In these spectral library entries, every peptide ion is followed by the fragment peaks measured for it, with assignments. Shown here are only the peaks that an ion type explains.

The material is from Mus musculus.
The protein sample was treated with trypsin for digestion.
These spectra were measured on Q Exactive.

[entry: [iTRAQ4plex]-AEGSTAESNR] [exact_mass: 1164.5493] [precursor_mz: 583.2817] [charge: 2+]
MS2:
145.108: 22 <cleaved tag>
158.092: 24 <y1-17>
175.119: 60 <y1>
188.151: 36 <a1>
216.146: 16 <b1>
376.194: 31 <y3>
471.231: 15 <b4-18>
489.246: 16 <b4>
574.271: 23 <prec-18^2>
576.274: 18 <y5>
661.329: 25 <b6>
764.354: 24 <y7>
821.374: 100 <y8>
950.416: 81 <y9>
Assignment confidence: 99%

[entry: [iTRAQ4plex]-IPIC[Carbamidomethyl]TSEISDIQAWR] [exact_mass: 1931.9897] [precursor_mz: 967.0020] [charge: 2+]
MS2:
133.043: 16 <immonium C(cam)>
145.108: 99 <cleaved tag>
158.093: 10 <y1-17>
159.091: 14 <immonium W>
175.119: 46 <y1>
183.149: 55 <PI-28 internal>
211.144: 24 <PI internal>
230.198: 25 <a1>
242.150: 7 <IQ internal>
258.193: 30 <b1>
262.086: 11 <C[Carbamidomethyl]T internal>
344.171: 12 <y2-17>
361.199: 11 <y2>
371.174: 22 <PIC[Carbamidomethyl] internal>
415.208: 7 <y3-17>
432.235: 10 <y3>
468.330: 7 <b3>
472.221: 9 <PIC[Carbamidomethyl]T internal>
478.160: 12 <C[Carbamidomethyl]TSE internal>
560.295: 15 <y4>
673.378: 100 <y5>
688.296: 12 <PIC[Carbamidomethyl]TSE internal>
788.403: 11 <y6>
875.440: 26 <y7>
988.522: 29 <y8>
1117.558: 10 <y9>
1204.603: 21 <y10>
1305.640: 22 <y11>
1448.655: 7 <y12-17>
1465.669: 27 <y12>
1658.787: 8 <y14-17>
1675.810: 44 <y14>
Assignment confidence: 99%

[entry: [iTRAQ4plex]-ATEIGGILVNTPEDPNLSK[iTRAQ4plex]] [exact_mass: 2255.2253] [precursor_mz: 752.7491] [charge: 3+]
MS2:
145.108: 13 <cleaved tag>
181.097: 4 <TP-18 internal>
185.165: 5 <LV-28 internal>
188.102: 3 <NT-28 internal>
199.108: 9 <TP internal>
212.103: 11 <PN internal>
213.159: 3 <LV internal>
214.119: 5 <VN internal>
216.098: 12 <NT internal>
216.146: 3 <b1>
227.102: 6 <PE internal>
228.134: 3 <NL internal>
291.215: 27 <y1>
317.194: 5 <b2>
325.186: 4 <PNL internal>
327.129: 3 <DPN internal>
342.129: 19 <PED internal>
351.716: 4 <y5^2>
360.236: 3 <y2-18>
378.247: 34 <y2>
418.241: 7 <a3>
446.236: 41 <b3>
491.331: 14 <y3>
522.277: 4 <y8^2>
541.311: 3 <b4-18>
553.224: 3 <PEDPN internal>
559.321: 26 <b4>
588.348: 3 <y4-17>
605.374: 11 <y4>
616.342: 19 <b5>
655.353: 4 <b6-18>
673.364: 100 <b6>
684.416: 4 <y5-18>
685.402: 5 <y5-17>
702.427: 99 <y5>
758.453: 20 <a7>
786.448: 69 <b7>
817.454: 11 <y6>
899.533: 26 <b8>
946.496: 6 <y7>
1043.551: 27 <y8>
1144.600: 3 <y9>
Assignment confidence: 99%

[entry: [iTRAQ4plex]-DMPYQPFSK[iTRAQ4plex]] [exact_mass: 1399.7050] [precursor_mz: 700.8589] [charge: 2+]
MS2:
101.071: 5 <immonium Q>
120.081: 9 <immonium F>
136.076: 18 <immonium Y>
145.109: 24 <cleaved tag>
226.118: 4 <QP internal>
233.128: 15 <PY-28 internal>
260.136: 66 <b1>
261.123: 9 <PY internal>
291.215: 46 <y1>
292.128: 5 <YQ internal>
363.182: 11 <a2>
378.247: 43 <y2>
389.181: 16 <PYQ internal>
391.177: 30 <b2>
488.230: 8 <b3>
525.315: 17 <y3>
604.358: 6 <y4-18>
622.368: 100 <y4>
623.299: 11 <a4>
651.293: 12 <b4>
732.417: 8 <y5-18>
733.400: 23 <y5-17>
779.352: 10 <b5>
913.490: 5 <y6>
1010.544: 15 <y7>
Assignment confidence: 99%

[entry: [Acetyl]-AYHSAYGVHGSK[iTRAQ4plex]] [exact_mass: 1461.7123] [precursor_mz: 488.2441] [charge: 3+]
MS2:
110.071: 100 <immonium H>
136.076: 43 <immonium Y>
145.108: 48 <cleaved tag>
286.667: 26 <y4^2>
291.215: 51 <y1>
378.247: 30 <y2>
414.177: 9 <b3>
435.268: 51 <y3>
446.244: 6 <y7^2>
501.210: 10 <b4>
572.327: 20 <y4>
792.330: 7 <b7>
Assignment confidence: 99%

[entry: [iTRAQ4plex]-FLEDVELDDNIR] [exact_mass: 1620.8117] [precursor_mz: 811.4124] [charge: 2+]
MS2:
120.081: 26 <immonium F>
145.108: 65 <cleaved tag>
158.092: 17 <y1-17>
175.119: 100 <y1>
229.117: 8 <VE internal>
243.134: 10 <LE internal>
245.076: 9 <ED internal>
264.182: 15 <a1>
271.176: 12 <y2-17>
288.203: 25 <y2>
292.178: 43 <b1>
344.144: 9 <EDV internal>
345.103: 7 <DDN internal>
358.159: 11 <LED internal>
385.218: 13 <y3-17>
402.245: 82 <y3>
405.261: 8 <b2>
517.272: 47 <y4>
534.303: 14 <b3>
632.301: 8 <y5>
649.332: 55 <b4>
745.381: 18 <y6>
748.398: 8 <b5>
874.426: 15 <y7>
877.439: 12 <b6>
973.495: 46 <y8>
1088.520: 22 <y9>
1217.561: 15 <y10>
1330.652: 27 <y11>
Assignment confidence: 99%